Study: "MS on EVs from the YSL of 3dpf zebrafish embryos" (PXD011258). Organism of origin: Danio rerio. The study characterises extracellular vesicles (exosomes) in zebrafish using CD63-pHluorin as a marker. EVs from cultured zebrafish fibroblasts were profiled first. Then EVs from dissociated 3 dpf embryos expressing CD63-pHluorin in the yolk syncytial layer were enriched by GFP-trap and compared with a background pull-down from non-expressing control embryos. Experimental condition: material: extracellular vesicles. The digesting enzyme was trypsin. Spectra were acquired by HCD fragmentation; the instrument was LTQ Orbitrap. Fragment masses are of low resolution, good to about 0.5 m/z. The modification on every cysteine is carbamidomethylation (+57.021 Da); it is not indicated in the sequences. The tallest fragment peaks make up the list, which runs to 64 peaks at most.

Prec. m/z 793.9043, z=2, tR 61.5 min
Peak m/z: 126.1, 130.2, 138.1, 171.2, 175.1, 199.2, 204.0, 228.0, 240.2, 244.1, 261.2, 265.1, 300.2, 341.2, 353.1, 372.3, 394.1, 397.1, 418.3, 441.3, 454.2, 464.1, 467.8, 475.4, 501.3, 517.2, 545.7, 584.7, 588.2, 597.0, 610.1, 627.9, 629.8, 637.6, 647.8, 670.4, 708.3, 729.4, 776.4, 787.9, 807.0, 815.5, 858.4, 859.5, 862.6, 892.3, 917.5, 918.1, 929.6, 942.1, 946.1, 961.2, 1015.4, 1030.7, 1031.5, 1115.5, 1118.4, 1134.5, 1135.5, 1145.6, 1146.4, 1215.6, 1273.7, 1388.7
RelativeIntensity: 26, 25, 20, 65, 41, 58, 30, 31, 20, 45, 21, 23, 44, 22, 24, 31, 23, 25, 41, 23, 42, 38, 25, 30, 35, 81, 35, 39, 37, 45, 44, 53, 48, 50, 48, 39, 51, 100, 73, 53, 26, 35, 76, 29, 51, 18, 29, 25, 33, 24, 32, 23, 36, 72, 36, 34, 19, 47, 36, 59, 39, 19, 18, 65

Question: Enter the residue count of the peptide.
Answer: 14 residues.

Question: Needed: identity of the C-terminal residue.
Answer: R, that is, arginine.

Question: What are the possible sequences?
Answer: VVDQDTAEVLVNER, probability 0.99

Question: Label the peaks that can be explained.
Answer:
175.1,y1
418.3,y3
517.2,y4
858.4,y7
929.6,y8
1030.7,y9
1145.6,y10
1273.7,y11
637.6,y11^2
1388.7,y12
199.2,b2
171.2,a2
729.4,b7 or y6
859.5,y7 iso1
1031.5,y9 iso1
1146.4,y10 iso1

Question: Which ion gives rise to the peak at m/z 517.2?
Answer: Peak m/z 517.2 -> y4: the last 4 residues (VNER), charge 1+.

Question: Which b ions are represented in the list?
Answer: b2.

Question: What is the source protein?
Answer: Cell surface hyaluronidase (cemip2, A3KPQ7), residues 273 to 286.

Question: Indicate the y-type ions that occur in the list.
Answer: y1, y3, y4, y7, y8, y9, y10, y11 and y12.